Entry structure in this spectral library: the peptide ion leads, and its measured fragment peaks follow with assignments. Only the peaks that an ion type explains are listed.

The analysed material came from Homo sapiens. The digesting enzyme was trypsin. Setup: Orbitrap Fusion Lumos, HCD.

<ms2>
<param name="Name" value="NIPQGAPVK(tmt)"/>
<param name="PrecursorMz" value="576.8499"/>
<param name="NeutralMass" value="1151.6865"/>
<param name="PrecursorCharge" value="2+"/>
<m_z>186.087 198.124 200.139 226.118 228.134 230.170 257.124 283.140 354.177 376.276 454.774 463.288 475.344 554.387 572.397 643.433 700.455 811.485 828.513 925.564</m_z>
<rel_int>2 8 20 22 1 7 4 22 20 24 5 12 6 1 100 9 44 7 5 16</rel_int>
<label>"internal QG" "internal PQ-CO" "a2" "internal PQ" "b2" "intact tag" "internal QGA" "internal PQG" "internal PQGA" "y1" "y7-NH3++" "y7++" "y2" "y3-H2O" "y3" "y4" "y5" "y6-NH3" "y6" "y7"</label>
</ms2>
Confidence: secure

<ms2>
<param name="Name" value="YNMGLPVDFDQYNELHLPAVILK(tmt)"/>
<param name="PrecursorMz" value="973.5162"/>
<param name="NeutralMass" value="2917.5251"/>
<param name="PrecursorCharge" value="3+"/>
<m_z>110.071 120.080 136.075 169.097 189.069 230.169 244.093 246.090 251.150 261.087 268.164 278.113 303.112 312.155 376.276 381.252 449.149 466.175 489.360 574.247 602.446 701.511 869.602 982.682 1072.574 1119.745 1162.136 1170.646 1171.147 1232.833</m_z>
<rel_int>21 11 43 4 5 32 6 13 5 6 6 35 12 12 32 6 8 7 22 9 22 6 100 18 5 15 4 10 21 6</rel_int>
<label>"H immonium" "F immonium" "Y immonium" "internal PA" "internal MG" "intact tag" "internal DQ" "internal NM" "internal LH" "b2-NH3" "internal GLP" "b2" "internal NMG" "internal PVD" "y1" "internal LPAV" "b4-NH3" "b4" "y2" "internal PVDFD" "y3" "y4" "y6" "y7" "y16++" "y8" "y18-NH3++" "y18++" "y18++ iso1" "y9"</label>
</ms2>
Confidence: secure

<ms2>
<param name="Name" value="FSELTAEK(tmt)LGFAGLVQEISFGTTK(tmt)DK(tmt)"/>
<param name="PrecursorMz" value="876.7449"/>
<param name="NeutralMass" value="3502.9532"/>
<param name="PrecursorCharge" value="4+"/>
<m_z>120.080 207.112 217.097 230.170 235.107 258.109 330.166 346.140 364.151 376.276 487.307 554.344 558.342 627.876 659.392 671.395 727.935 790.927 791.430 792.456 847.972 856.484 856.985 906.016 949.604 976.231 976.565 991.067 1026.585 1107.675 1128.631 1135.621 1254.739 1305.732 1341.770</m_z>
<rel_int>83 24 30 73 21 18 15 58 26 73 18 42 21 50 30 93 82 21 38 66 45 87 100 62 17 16 40 43 34 36 36 14 23 14 32</rel_int>
<label>"F immonium" "a2" "b2-H2O" "intact tag" "b2" "internal QE" "internal SEL" "b3-H2O" "b3" "y1" "internal EK(tmt)" "y6++" "internal AEK(tmt)" "y7++" "internal TAEK(tmt)" "y8++" "y9++" "b13++" "b13++ iso1" "y10++" "y11-NH3++" "y11++" "y11++ iso1" "y12++" "y4" "y21+++" "y21+++ iso1" "y14++" "y15++" "y6" "y17++" "b8" "y7" "b10" "y8"</label>
</ms2>
Confidence: secure